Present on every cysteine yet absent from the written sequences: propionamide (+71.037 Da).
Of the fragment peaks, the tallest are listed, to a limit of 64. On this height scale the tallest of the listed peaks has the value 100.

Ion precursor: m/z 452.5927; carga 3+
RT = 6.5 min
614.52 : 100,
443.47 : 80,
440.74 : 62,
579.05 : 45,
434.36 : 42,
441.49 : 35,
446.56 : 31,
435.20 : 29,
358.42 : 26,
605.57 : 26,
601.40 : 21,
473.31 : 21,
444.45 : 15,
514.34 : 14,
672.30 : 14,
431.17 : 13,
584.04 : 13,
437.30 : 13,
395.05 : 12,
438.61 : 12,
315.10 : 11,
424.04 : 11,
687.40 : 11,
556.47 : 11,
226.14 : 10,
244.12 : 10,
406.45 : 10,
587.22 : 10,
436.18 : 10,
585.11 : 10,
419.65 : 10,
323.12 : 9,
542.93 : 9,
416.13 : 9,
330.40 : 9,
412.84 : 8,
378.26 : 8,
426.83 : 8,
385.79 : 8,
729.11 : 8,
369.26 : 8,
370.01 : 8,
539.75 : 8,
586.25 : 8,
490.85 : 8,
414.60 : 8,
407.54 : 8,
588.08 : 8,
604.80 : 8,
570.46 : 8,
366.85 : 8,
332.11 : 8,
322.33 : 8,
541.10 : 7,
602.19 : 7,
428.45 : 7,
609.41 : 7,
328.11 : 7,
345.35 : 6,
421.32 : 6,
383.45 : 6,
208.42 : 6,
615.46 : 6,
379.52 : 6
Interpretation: KAAGIDKASGVPNK (prob. 99%)
Monoisotopic mass: 1354.7569 Da
Precursor mass error: -0.4 ppm
Bond coverage: 7 of 13
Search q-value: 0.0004
Protein match: Large ribosomal subunit protein uL11 (rplK, A0A4P9CCG9)
Position in protein: 81-94
Organism: Eubacterium maltosivorans
Precursor neutral mass: 1354.756 Da
Residues the ladder does not order: A3-D6, G10-V11, P12-K14
Fragment ions:
614.52 : 100 "y13++",
443.47 : 80 "?",
440.74 : 62 "?",
579.05 : 45 "y12++",
434.36 : 42 "?",
441.49 : 35 "?",
446.56 : 31 "?",
435.20 : 29 "?",
358.42 : 26 "y3",
605.57 : 26 "b13++ or y13-H2O++",
601.40 : 21 "y6",
473.31 : 21 "?",
444.45 : 15 "?",
514.34 : 14 "y5",
672.30 : 14 "y7",
431.17 : 13 "?",
584.04 : 13 "?",
437.30 : 13 "?",
395.05 : 12 "?",
438.61 : 12 "?",
315.10 : 11 "?",
424.04 : 11 "?",
687.40 : 11 "?",
556.47 : 11 "b6",
226.14 : 10 "?",
244.12 : 10 "?",
406.45 : 10 "?",
587.22 : 10 "?",
436.18 : 10 "?",
585.11 : 10 "?",
419.65 : 10 "?",
323.12 : 9 "?",
542.93 : 9 "?",
416.13 : 9 "?",
330.40 : 9 "?",
412.84 : 8 "?",
378.26 : 8 "b8++",
426.83 : 8 "?",
385.79 : 8 "?",
729.11 : 8 "?",
369.26 : 8 "?",
370.01 : 8 "?",
539.75 : 8 "?",
586.25 : 8 "?",
490.85 : 8 "?",
414.60 : 8 "?",
407.54 : 8 "?",
588.08 : 8 "?",
604.80 : 8 "?",
570.46 : 8 "?",
366.85 : 8 "?",
332.11 : 8 "?",
322.33 : 8 "?",
541.10 : 7 "?",
602.19 : 7 "?",
428.45 : 7 "?",
609.41 : 7 "?",
328.11 : 7 "?",
345.35 : 6 "?",
421.32 : 6 "?",
383.45 : 6 "?",
208.42 : 6 "?",
615.46 : 6 "?",
379.52 : 6 "?"

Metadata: Sample origin: Eubacterium maltosivorans. Eubacterium maltosivorans, a human intestinal acetogen, was grown on lactate plus acetate, on H2/CO2, or on glucose to find proteins involved in lactate use and in the Wood-Ljungdahl pathway. Cell proteomes from each growth condition (three biological replicates each) were compared. Conditions of this sample: material: cells; time: late exponential phase. enzyme=trypsin. Measured on LTQ Orbitrap (CID). MS2 resolution: low (0.5 m/z tolerance).